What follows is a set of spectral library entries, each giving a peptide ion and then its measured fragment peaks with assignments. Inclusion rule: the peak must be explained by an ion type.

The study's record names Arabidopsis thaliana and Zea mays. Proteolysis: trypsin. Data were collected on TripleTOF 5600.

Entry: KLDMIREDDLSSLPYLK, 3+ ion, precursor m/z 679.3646
405.248, 18 [y3-H2O]
501.273, 24 [b8++]
520.328, 100 [y4]
673.701, 35 [parent-NH3+++]
693.850, 32 [b12-NH3++]
702.338, 38 [b12++]
749.886, 48 [b13-H2O++]
758.885, 33 [b13++]
807.470, 35 [y7]
840.437, 24 [y14++]
888.971, 24 [b15++]
897.955, 82 [y15++]
920.549, 41 [y8]
954.488, 92 [y16++]
1035.574, 26 [y9]
1116.532, 26 [b9]
1403.642, 18 [b12]
How sure: secure